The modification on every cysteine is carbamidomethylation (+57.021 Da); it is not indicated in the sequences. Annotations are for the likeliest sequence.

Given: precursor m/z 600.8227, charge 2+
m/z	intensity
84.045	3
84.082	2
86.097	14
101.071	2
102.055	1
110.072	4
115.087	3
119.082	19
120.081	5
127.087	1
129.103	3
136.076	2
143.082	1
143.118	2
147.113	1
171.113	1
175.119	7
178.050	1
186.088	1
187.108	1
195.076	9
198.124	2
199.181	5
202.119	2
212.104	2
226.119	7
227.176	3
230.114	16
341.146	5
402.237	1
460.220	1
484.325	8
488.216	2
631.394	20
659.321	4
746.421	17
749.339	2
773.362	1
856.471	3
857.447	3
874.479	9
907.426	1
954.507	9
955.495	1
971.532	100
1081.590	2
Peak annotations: 175.119 is y1; 484.325 is y4; 631.394 is y5; 746.421 is y6; 874.479 is y7; 971.532 is y8; 230.114 is b2; 856.471 is y7-H2O; 857.447 is y7-NH3; 954.507 is y8-NH3; 1081.590 is y9-H2O; 212.104 is b2-H2O; 202.119 is a2; 198.124 is internal QP-CO; 226.119 is internal QP; 341.146 is internal PQD; 488.216 is internal PQDF; 84.045 is Imm-Q-NH3; 86.097 is Imm-L/I; 101.071 is Imm-Q; 120.081 is Imm-F
Best match: TQPQDFPVLR 0.99
Modifications: none | Formula: C54H85N15O16 | Mass error: +0.8 ppm | Share of listed intensity explained: 75% | Bonds covered: 6 of 9 | Measured neutral mass: 1199.631 Da | Order not shown by the fragments: T1-Q2, P7-L9

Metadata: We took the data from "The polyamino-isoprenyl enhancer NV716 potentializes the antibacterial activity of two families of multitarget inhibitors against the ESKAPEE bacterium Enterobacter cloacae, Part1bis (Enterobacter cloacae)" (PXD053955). The material is from Enterobacter cloacae. The study tests whether the membrane-permeabilizing enhancer NV716 lets oxadiazolone (OX) and cyclipostin/cyclophostin (CyC) inhibitors act on Enterobacter cloacae. It identifies their protein targets by click-chemistry activity-based protein profiling. Cultures were treated with alkyne probes iBPyneOX or CyC32yne plus NV716, or DMSO plus NV716 as the control. Biotin-clicked proteins were enriched on streptavidin and compared by label-free quantification. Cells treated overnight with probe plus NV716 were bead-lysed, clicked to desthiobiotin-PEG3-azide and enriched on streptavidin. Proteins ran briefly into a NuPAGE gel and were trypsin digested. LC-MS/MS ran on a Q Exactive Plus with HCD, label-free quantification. The sample: strain: ATCC 23355; material: cell lysate; extract: streptavidin enrichment of click-labelled proteins. Enzyme: trypsin. The mass spectrometer used for acquisition was Q Exactive Plus. Fragment peaks have been charge-reduced to 1+ wherever their charge could be determined.